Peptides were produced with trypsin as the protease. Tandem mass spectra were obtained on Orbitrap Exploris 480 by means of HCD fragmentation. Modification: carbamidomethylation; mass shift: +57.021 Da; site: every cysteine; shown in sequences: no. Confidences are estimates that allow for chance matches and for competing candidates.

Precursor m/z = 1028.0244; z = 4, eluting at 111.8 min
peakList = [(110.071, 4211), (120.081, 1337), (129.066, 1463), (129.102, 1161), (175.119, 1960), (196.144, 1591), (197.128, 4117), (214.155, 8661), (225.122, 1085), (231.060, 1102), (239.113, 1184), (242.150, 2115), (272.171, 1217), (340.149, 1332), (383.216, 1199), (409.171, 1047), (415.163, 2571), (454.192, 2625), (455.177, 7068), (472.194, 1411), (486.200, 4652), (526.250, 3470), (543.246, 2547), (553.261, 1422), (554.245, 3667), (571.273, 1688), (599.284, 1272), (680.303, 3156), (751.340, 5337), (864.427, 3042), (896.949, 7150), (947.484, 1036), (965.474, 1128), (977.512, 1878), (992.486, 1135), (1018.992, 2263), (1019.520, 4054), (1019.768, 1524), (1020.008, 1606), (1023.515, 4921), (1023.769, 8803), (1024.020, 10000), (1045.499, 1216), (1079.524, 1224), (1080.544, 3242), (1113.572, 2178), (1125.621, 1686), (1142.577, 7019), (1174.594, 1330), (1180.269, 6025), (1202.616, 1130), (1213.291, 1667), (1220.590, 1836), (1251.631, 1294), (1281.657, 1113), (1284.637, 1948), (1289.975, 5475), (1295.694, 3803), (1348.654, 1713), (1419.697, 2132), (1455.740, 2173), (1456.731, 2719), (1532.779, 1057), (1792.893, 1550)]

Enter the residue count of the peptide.
The peptide is 36 residues long.

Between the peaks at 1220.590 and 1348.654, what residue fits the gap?
The distance between the peaks is 128.064, which fits the residue mass of glutamine (Q), 128.059.

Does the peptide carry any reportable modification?
Negative.

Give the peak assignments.
  175.119 y1
  383.216 y3
  543.246 y4
  680.303 y5
  751.340 y6
  864.427 y7
  977.512 y8
  1220.590 y10
  1348.654 y11
  1419.697 y12
  1532.779 y13
  1792.893 y15
  896.949 y15++
  965.474 y16++
  1045.499 y17++
  1080.544 y28+++
  1113.572 y29+++
  1142.577 y30+++
  1180.269 y31+++
  1213.291 y32+++
  1251.631 y33+++
  1289.975 y34+++
  242.150 b2
  571.273 b5
  225.122 b2-NH3
  340.149 b3-NH3
  454.192 b4-H2O
  455.177 b4-NH3
  553.261 b5-H2O
  554.245 b5-NH3
  214.155 a2
  1023.515 precursor-H2O++++
  1023.769 precursor-NH3++++
  231.060 int. DD
  110.071 immonium H
  1024.020 precursor-NH3++++ M+1

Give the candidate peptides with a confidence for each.
QIDDVLSVASVRPAVLQVECHPYLAQNELIAHCHAR (very high, 99%)